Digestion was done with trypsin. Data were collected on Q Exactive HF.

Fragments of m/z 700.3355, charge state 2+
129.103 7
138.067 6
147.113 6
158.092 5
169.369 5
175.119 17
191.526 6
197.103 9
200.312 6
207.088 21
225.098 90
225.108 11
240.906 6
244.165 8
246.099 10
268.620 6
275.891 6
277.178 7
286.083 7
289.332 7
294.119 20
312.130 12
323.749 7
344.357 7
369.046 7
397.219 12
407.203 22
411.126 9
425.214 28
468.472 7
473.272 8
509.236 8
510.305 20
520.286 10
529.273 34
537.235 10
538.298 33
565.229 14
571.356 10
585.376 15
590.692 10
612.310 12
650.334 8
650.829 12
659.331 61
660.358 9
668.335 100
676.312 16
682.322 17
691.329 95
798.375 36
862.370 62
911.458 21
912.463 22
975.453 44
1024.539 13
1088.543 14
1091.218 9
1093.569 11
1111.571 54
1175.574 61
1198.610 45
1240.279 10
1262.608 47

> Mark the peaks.
158.092 (y1-17); 175.119 (y1); 197.103 (a2); 207.088 (b2-18); 225.098 (b2); 294.119 (b3-18); 312.130 (b3); 397.219 (a4); 407.203 (b4-18); 425.214 (b4); 510.305 (a5); 520.286 (b5-18); 529.273 (y4); 538.298 (b5); 612.310 (y5-64); 668.335 (precursor-64^2); 676.312 (y5); 691.329 (precursor-18^2); 798.375 (y7-64); 862.370 (y7); 911.458 (y8-64); 912.463 (y8-64 13C); 975.453 (y8); 1024.539 (y9-64); 1088.543 (y9); 1111.571 (y10-64); 1175.574 (y10); 1198.610 (y11-64); 1262.608 (y11)

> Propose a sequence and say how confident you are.
  HSSLLGEM[Oxidation]PQER [0.99]

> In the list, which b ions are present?
b2, b3, b4 and b5.